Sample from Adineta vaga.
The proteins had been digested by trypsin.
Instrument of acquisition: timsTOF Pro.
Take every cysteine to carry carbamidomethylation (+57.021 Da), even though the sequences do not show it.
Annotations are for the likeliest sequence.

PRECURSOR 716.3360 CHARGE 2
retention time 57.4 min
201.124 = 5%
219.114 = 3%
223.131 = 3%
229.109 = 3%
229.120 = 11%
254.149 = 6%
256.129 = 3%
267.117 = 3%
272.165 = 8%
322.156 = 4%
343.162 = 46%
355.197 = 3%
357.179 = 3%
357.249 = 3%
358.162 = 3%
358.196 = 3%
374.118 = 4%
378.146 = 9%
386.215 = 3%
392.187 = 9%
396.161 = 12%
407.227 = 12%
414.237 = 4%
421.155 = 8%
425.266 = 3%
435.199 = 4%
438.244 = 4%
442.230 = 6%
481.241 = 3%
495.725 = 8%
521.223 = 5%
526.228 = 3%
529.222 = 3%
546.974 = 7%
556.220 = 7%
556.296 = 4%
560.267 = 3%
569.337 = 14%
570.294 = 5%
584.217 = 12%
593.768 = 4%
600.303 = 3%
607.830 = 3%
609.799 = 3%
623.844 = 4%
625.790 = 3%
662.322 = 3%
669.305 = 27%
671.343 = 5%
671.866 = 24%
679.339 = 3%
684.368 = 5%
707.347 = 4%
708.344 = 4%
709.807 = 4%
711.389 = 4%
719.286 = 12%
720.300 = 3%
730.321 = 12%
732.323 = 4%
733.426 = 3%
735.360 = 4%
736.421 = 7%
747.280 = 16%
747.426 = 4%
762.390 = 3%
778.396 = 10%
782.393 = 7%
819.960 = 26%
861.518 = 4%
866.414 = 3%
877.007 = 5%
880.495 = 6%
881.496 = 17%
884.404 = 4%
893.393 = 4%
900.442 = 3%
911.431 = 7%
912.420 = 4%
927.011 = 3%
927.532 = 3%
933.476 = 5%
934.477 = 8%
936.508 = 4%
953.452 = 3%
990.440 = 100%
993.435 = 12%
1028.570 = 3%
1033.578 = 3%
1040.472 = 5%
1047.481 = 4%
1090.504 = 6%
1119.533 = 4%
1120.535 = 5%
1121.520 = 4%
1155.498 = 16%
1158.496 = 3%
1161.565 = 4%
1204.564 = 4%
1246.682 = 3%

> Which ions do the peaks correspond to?
a(2) = 201.124; b(2) = 229.120; b(3) = 343.162; y(3) = 407.227; a(4) = 414.237; internal-PYC = 421.155; b(4) = 442.230; y(7)^2+ = 495.725; y(4) = 570.294; internal-PYCY = 584.217; y(9)-NH3^2+ = 593.768; y(5) = 730.321; internal-PYCYY = 747.280; y(6) = 893.393; y(7) = 990.440

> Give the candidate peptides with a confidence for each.
* DINVPYCYYPK (99%)

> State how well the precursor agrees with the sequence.
The theoretical value, m/z 716.3343, yields a relative error of +2.4 ppm.

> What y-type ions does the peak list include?
y3, y4, y5, y6 and y7.

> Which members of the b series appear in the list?
b2, b3 and b4.

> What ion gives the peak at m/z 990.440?
m/z: 990.440 | Ion: y(7) | Description: the last 7 residues (PYCYYPK), charge 1+